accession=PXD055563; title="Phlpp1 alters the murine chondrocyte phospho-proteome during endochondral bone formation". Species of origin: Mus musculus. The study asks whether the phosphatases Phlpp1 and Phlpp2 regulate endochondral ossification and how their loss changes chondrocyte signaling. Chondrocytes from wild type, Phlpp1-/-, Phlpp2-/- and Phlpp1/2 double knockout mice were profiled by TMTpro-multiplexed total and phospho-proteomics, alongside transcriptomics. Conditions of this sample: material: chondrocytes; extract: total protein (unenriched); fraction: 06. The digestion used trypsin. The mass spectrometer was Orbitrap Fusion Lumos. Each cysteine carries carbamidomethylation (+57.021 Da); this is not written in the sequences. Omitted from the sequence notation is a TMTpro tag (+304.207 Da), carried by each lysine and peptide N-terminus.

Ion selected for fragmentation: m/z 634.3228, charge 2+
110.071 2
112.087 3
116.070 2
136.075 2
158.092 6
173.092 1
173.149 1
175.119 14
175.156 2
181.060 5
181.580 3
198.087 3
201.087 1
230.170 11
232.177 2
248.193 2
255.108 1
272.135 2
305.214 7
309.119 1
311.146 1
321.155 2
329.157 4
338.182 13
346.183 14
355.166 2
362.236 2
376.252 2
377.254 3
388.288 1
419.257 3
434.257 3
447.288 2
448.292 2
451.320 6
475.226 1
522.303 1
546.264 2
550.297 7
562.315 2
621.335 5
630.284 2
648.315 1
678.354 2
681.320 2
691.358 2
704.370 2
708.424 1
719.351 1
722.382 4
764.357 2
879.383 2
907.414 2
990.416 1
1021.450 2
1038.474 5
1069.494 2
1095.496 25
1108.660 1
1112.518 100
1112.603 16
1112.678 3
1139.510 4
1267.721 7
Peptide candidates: {"GGMATAEGNR": "99%"}
Chemical formula: C44[13C]7H87N15[15N]2O18S | Bond coverage: 8 of 9 | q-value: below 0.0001 | Protein match: Nonsense-mediated mRNA decay factor SMG8 (Smg8, Q8VE18) | Organism: Mus musculus | Precursor neutral mass: 1266.631 Da | Residues the ladder does not order: G8-N9
Peak assignments:
175.12,y1
346.18,y3
550.30,b3
305.21,whole tag
158.09,y1-NH3
621.34,b4
722.38,b5
329.16,y3-NH3
112.09,R-NH3 immonium
419.26,b2
272.14,y2-NH3
704.37,b5-H2O
546.26,y5
630.28,y6-NH3
362.24,b1
522.30,a3
475.23,y4